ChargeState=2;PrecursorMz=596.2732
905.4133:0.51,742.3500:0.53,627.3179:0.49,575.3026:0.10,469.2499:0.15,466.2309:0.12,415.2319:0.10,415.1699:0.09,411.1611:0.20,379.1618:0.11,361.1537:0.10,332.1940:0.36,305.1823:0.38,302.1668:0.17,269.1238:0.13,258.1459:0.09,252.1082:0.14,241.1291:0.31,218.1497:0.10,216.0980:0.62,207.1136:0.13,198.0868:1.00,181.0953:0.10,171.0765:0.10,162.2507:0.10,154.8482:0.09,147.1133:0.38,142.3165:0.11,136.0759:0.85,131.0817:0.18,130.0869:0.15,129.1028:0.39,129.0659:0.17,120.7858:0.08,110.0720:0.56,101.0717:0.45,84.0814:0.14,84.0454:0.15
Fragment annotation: 147.1133 y1 +K, 218.1497 y2 +A, 332.1940 y3 +N, 469.2499 y4 +H, 627.3179 y6 +SA, 742.3500 y7 +D, 905.4133 y8 +Y, 129.0659 b2 +AG, 216.0980 b3 +S, 129.1028 y1-H2O, 130.0869 y1-NH3, 198.0868 b3-H2O, 269.1238 b4-H2O, 101.0717 a2, 252.1082 int(HN), 379.1618 int(GSAY), 411.1611 int(DSAH), 84.0814 K-NH3 immonium, 110.0720 H immonium, 136.0759 Y immonium
Peptide call: AGSAYDSAHNAK 0.99
Modifications: none
Calculated mass: 1190.5316 Da
Error: +0.2 ppm
Share of listed intensity explained: 75%

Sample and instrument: The analysed material came from Arabidopsis thaliana. Sample details: strain: Col-0; genotype: wild type; extract: heat-stable protein fraction. Proteins were digested with trypsin. MS instrument: Q Exactive HF | fragmentation: HCD.